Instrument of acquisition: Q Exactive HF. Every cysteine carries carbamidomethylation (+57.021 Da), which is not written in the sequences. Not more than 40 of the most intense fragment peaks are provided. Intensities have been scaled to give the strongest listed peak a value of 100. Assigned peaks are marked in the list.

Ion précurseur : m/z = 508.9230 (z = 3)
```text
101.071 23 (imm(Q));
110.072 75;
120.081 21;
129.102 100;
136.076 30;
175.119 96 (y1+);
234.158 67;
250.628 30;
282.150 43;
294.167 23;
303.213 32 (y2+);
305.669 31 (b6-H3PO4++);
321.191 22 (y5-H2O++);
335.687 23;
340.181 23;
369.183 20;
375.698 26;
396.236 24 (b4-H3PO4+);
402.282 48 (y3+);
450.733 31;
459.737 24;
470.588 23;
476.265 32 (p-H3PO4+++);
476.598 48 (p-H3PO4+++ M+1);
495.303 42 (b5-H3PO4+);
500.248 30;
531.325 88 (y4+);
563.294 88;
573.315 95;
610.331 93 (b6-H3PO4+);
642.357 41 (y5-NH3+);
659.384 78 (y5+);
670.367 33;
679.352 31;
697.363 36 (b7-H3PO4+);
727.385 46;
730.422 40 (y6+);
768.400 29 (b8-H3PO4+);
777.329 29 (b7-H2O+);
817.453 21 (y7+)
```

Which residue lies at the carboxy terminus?
It is arginine (R).

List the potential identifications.
RGLS(+79.97)VDSAQEVKR 99%

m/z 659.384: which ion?
The peak at m/z 659.384 is the ion y5+, which here means the last 5 residues (QEVKR), charge 1+.

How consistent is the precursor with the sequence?
The computed m/z is 508.9225; the error is therefore +0.9 ppm.

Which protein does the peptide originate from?
Transformation/transcription domain-associated protein (TRRAP, Q9Y4A5), residues 2048 to 2060.